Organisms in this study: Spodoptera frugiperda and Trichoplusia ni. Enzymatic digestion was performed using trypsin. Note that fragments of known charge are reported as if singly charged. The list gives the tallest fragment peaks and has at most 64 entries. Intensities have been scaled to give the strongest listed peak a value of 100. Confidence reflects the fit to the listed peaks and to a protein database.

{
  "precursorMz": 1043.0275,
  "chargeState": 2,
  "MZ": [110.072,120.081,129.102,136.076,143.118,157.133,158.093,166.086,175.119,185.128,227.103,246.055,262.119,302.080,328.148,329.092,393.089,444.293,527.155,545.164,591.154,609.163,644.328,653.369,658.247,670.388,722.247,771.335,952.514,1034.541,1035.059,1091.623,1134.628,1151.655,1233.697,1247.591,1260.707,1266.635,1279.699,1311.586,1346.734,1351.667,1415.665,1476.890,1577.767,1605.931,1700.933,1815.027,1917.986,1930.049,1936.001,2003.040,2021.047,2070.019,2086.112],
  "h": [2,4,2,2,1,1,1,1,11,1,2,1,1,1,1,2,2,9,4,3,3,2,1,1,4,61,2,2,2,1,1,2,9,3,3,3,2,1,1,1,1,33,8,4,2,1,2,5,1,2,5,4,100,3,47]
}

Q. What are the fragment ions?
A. 670.388 -> y6, 1351.667 -> b12-64, 175.119 -> y1, 444.293 -> y4, 1134.628 -> y10-17, 1415.665 -> b12, 658.247 -> b6-64, 1476.890 -> y13, 1233.697 -> y11-17, 1151.655 -> y10, 545.164 -> b5-64, 591.154 -> b5-18, 1577.767 -> b14-64, 722.247 -> b6, 609.163 -> b5, 329.092 -> b3-64, 393.089 -> b3, 771.335 -> b7-64, 158.093 -> y1-17, 1605.931 -> y14, 246.055 -> b2

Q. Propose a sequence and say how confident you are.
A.
- [Formyl]-GC[Carbamidomethyl]M[Oxidation]SELLVPLRDPELGVR (90%)

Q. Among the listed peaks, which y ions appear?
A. y1, y4, y6, y10, y13 and y14.